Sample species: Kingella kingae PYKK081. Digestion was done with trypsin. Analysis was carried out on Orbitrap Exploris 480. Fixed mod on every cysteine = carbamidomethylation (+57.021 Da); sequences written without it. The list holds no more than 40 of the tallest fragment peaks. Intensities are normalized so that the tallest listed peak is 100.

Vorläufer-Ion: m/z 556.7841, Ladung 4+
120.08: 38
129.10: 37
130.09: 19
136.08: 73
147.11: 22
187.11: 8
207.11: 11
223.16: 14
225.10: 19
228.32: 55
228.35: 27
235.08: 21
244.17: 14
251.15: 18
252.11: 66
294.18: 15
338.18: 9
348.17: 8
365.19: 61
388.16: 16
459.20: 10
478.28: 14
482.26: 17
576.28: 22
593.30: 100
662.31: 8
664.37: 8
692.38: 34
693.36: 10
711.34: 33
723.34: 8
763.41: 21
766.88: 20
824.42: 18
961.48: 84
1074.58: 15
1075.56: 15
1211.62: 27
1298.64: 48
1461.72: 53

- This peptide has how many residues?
  19 residues in total.

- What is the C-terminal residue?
  Lysine, K.

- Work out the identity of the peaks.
  m/z 147.11: y1
m/z 294.18: y2
m/z 482.26: y4
m/z 711.34: y6
m/z 824.42: y7
m/z 961.48: y8
m/z 1211.62: y10
m/z 1298.64: y11
m/z 1461.72: y12
m/z 766.88: y13++
m/z 252.11: b2
m/z 365.19: b3
m/z 478.28: b4
m/z 593.30: b5
m/z 692.38: b6
m/z 763.41: b7
m/z 129.10: y1-H2O
m/z 130.09: y1-NH3
m/z 235.08: b2-NH3
m/z 348.17: b3-NH3
m/z 576.28: b5-NH3
m/z 223.16: internal HI-CO
m/z 225.10: internal SH
m/z 251.15: internal HI
m/z 338.18: internal SHI
m/z 388.16: internal YSH
m/z 459.20: internal AYSH
m/z 120.08: Imm-F
m/z 136.08: Imm-Y

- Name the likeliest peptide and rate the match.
  NHIIDVAYSHIHINDTSFK
Probability: 0.99

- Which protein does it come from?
  Outer membrane protein NMB0088 (NCTC10529_00074, A0AAX2J1U1), residues 415 to 433.

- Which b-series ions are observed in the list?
  b2, b3, b4, b5, b6 and b7.